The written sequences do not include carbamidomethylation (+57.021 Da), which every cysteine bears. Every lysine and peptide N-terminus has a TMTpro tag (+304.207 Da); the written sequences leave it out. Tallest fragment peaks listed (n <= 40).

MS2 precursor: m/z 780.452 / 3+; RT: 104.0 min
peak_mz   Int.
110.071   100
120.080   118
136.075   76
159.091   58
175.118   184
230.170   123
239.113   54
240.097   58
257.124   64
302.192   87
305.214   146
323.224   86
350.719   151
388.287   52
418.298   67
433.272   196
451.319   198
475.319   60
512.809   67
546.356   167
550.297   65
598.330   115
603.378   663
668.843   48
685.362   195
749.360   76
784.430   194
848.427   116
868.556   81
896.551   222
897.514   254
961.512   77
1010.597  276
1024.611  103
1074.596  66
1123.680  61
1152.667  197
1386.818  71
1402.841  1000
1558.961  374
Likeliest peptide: QLGPPVQQIILVSPM[Oxidation]GVSR, 99%
Modified residues: oxidation on M15; Formula: C98[13C]7H180N26[15N]2O29S; Calculated mass: 2338.3367 Da; Bond coverage: 11 of 18; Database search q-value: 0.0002; From protein: General vesicular transport factor p115 (Uso1, Q9Z1Z0); Location: 152-170; Precursor neutral mass: 2338.334 Da
Marked peaks: 603.378 is b3, 1010.597 is y10-64, 897.514 is y9-64, 896.551 is b6, 1152.667 is b8, 433.272 is b1, 685.362 is y7-64, 784.430 is y8-64, 175.118 is y1, 546.356 is b2, 305.214 is intact tag, 848.427 is y8, 598.330 is y6-64, 1024.611 is b7, 868.556 is a6, 961.512 is y9, 749.360 is y7, 1074.596 is y10, 550.297 is internal-PPVQQ, 1123.680 is y11-64

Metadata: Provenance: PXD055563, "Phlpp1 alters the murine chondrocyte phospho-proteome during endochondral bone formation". The sample originates from Mus musculus. Experimental condition: material: chondrocytes; extract: total protein (unenriched); fraction: 02. The peptides come from proteins digested with trypsin. Measured on Orbitrap Fusion Lumos.